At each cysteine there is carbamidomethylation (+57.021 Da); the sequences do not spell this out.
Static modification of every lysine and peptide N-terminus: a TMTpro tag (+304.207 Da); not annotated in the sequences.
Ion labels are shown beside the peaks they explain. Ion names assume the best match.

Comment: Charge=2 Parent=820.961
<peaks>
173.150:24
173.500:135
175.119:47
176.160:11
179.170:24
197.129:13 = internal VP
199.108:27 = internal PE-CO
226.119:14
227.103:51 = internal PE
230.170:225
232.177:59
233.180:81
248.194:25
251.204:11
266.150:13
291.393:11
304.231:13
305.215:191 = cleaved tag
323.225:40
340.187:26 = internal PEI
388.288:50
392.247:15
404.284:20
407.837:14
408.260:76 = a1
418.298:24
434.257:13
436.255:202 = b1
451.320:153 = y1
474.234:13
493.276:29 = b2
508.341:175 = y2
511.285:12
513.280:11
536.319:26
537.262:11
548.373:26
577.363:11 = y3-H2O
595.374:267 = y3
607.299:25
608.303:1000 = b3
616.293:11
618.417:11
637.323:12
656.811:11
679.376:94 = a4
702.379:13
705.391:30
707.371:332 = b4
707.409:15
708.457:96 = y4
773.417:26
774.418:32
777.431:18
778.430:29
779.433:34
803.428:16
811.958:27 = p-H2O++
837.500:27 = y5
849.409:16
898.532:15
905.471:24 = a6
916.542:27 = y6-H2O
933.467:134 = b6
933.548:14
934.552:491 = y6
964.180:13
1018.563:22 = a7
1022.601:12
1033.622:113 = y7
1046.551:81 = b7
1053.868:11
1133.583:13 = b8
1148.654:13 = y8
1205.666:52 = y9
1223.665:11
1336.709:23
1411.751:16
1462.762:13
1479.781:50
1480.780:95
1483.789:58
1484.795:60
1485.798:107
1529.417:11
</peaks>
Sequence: MGDVPEISGK (confident, 99%)
Intensity explained: 68%
Bond coverage: 9 of 9
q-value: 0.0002
From protein: Upstream-binding protein 1 (Ubp1, A0A8I6GFC7)
Taxon: Rattus norvegicus
Precursor neutral mass: 1639.907 Da
Order not shown by the fragments: none

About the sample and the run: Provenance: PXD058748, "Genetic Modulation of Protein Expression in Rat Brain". Organism(s): Rattus norvegicus. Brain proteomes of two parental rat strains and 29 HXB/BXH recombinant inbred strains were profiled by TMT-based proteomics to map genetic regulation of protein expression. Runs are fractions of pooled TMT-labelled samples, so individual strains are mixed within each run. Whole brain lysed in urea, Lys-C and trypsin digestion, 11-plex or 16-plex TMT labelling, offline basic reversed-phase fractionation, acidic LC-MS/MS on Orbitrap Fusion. Sample conditions: material: whole brain. The sample was digested using trypsin. Instrument: Orbitrap Fusion; fragmentation: HCD.